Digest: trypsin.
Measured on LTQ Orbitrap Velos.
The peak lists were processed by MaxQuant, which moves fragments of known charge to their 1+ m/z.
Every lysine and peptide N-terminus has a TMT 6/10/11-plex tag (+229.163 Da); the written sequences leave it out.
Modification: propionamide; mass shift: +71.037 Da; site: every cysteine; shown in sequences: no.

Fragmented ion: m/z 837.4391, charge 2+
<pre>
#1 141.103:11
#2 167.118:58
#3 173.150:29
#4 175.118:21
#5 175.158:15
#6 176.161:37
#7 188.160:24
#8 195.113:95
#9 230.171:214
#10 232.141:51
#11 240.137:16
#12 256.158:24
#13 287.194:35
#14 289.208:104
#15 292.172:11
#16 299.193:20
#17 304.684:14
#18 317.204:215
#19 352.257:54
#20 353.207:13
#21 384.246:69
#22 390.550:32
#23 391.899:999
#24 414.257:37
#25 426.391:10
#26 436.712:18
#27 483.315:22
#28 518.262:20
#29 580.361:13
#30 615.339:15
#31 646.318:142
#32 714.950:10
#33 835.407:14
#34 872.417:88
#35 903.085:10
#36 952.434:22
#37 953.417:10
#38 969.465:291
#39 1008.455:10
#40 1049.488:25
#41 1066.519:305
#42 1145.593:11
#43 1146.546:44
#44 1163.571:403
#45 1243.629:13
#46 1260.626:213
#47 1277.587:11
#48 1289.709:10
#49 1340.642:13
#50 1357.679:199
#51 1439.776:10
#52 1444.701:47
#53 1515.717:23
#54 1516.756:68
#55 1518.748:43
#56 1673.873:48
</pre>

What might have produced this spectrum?
SPPPPPPEPTSEGR, almost certain

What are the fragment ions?
internal PP-CO at 167.118 | y1 at 175.118 | internal PP at 195.113 | whole tag at 230.171 | y2 at 232.141 | a1 at 289.208 | b1 at 317.204 | b2 at 414.257 | y8++ at 436.712 | a3 at 483.315 | internal PPPPE at 518.262 | y6 at 646.318 | y8 at 872.417 | y9-NH3 at 952.434 | y9 at 969.465 | y10-NH3 at 1049.488 | y10 at 1066.519 | y11-NH3 at 1146.546 | y11 at 1163.571 | y12 at 1260.626 | y13-NH3 at 1340.642 | y13 at 1357.679 | prec at 1673.873

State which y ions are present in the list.
y1, y2, y6, y8, y9, y10, y11, y12 and y13.

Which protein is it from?
Breast carcinoma-amplified sequence 1 homolog (Bcas1, Q80YN3), residues 390 to 403.